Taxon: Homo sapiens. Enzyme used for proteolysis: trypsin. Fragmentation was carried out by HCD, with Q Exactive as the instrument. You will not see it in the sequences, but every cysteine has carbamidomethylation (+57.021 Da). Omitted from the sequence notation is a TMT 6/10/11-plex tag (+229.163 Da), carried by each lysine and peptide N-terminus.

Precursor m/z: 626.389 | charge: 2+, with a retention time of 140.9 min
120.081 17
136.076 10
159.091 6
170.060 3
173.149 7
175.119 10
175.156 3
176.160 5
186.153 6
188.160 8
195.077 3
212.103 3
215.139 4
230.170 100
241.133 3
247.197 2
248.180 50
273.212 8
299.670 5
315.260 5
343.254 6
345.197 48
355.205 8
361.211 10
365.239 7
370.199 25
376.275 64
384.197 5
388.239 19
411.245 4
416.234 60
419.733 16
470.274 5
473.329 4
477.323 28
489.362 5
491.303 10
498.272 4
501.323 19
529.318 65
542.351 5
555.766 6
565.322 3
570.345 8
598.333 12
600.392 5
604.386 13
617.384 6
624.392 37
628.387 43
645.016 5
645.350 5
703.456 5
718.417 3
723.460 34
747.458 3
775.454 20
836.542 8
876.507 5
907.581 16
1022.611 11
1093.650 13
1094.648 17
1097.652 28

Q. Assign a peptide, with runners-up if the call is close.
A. DAIVFTK
Chance of being right: 0.85
Not ruled out: DALVFTK, 0.10
Mass alone cannot separate the I and L versions.

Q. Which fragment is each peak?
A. 120.08 [Imm-F]; 230.17 [tag ion]; 345.20 [b1+]; 376.28 [y1+]; 388.24 [a2+]; 416.23 [b2+]; 477.32 [y2+]; 501.32 [a3+]; 529.32 [b3+]; 600.39 [a4+]; 617.38 [p-H2O++]; 624.39 [y3+]; 628.39 [b4+]; 723.46 [y4+]; 747.46 [a5+]; 775.45 [b5+]; 836.54 [y5+]; 876.51 [b6+]; 907.58 [y6+]

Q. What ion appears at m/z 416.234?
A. m/z 416.234 is b2+: the first 2 residues (DA), charge 1+.